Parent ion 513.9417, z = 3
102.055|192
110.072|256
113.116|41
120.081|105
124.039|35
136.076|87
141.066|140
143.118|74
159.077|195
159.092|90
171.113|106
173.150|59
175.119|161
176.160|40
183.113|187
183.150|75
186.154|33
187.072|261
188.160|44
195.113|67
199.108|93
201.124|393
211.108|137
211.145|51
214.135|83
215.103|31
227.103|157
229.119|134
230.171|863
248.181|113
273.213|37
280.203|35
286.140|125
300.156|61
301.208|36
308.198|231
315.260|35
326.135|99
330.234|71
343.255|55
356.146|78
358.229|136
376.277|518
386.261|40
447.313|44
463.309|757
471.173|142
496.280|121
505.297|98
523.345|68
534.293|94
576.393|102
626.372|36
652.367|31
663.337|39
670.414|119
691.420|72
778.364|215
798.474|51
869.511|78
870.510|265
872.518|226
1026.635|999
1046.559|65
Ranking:
1. GEPPLPEEDLSK(tmt) - high
Elemental formula: C65[13C]4H111N14[15N]O24 | Monoisotopic mass: 1538.8031 Da | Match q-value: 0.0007 | Source protein: Eukaryotic translation initiation factor 3 subunit H (EIF3H, O15372) | Residues: 292-303 | Organism: Homo sapiens
Peak assignments: 230.17 is intact tag, 463.31 is y2, 376.28 is y1, 187.07 is b2, 308.20 is int(PPL), 159.08 is a2, 102.06 is imm(E), 471.17 is int(PEED), 576.39 is y3, 534.29 is int(PPLPE), 356.15 is int(PEE), 691.42 is y4, 1046.56 is y7, 663.34 is int(PPLPEE)

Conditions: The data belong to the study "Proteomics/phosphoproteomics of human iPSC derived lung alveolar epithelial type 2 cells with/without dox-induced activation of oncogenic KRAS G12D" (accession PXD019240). Origin (species): Homo sapiens. Sample details: strain: iPSC line with NKX2-1 GFP and SFTPC tdTomato reporters; material: iPSC-derived alveolar epithelial type 2 cells; genotype: doxycycline-inducible KRAS G12D in AAVS1; extract: whole proteome; tmt mix: doxycycline vs vehicle. Protease used: trypsin. Recorded on Q Exactive HF-X. Peaks come from MaxQuant's processed lists, in which most multiply charged fragments are given as 1+.